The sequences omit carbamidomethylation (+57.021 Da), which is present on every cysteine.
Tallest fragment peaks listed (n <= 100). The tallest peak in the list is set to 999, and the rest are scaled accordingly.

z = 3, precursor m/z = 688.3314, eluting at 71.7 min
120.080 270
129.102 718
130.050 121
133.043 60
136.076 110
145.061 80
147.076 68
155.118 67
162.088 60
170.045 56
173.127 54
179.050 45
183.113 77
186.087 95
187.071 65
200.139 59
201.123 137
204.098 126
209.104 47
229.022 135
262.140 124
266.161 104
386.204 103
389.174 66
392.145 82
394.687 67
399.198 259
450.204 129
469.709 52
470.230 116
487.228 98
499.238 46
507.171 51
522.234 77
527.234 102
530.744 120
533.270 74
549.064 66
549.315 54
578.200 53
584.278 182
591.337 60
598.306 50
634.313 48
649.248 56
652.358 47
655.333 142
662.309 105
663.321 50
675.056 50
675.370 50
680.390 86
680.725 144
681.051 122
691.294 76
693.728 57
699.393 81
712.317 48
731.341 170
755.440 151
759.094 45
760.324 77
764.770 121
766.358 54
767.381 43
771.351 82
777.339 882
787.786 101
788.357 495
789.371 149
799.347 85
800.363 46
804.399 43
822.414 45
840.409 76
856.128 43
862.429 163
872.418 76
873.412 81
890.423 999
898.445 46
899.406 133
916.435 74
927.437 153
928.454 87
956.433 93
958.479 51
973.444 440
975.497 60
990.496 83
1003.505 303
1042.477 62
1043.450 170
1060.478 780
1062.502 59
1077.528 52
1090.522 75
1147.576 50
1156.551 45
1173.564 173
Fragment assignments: 262.140 is y(2) +KD, 399.198 is y(3) +H, 470.230 is y(4) +A, 584.278 is y(5) +N, 731.341 is y(6) +F, 788.357 is y(7) +G, 394.687 is y(7)++, 916.435 is y(8) +Q, 973.444 is y(9) +G, 487.228 is y(9)++, 1060.478 is y(10) +S, 530.744 is y(10)++, 1173.564 is y(11) +L, 200.139 is b(2) +KA, 386.204 is b(4) +AD, 533.270 is b(5) +F, 662.309 is b(6) +E, 777.339 is b(7) +D, 389.174 is b(7)++, 890.423 is b(8) +L, 1003.505 is b(9) +L, 1147.576 is b(11) +SG, 771.351 is y(7)-NH3, 899.406 is y(8)-NH3, 450.204 is y(8)-NH3++, 956.433 is y(9)-NH3, 1042.477 is y(10)-H2O, 1043.450 is y(10)-NH3, 522.234 is y(10)-NH3++, 1156.551 is y(11)-NH3, 183.113 is b(2)-NH3, 760.324 is b(7)-NH3, 872.418 is b(8)-H2O, 862.429 is a(8), 145.061 is int(SG), 173.127 is int(LS-CO), 186.087 is int(GQ), 187.071 is int(AD), 201.123 is int(LS), 209.104 is int(AH), 266.161 is int(HK), 392.145 is int(DFE), 507.171 is int(DFED), 120.080 is immonium F
Matches:
* KAADFEDLLSGQGFNAHKD (prob. 0.99)
Calculated mass: 2061.9756 Da; Matched intensity: 62%; Protein's organism: Homo sapiens; Residues whose order the peaks leave open: K1-A2, A3-D4, K18-D19

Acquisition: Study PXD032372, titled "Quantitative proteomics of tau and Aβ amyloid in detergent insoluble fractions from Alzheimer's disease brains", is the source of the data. Sample species: Homo sapiens. Recorded for this sample: material: frontal cortex; clinical group: Alzheimer's disease. Proteins were cut into peptides with Lys-N. The peptide ions were fragmented by HCD; the mass spectrometer was Orbitrap Eclipse.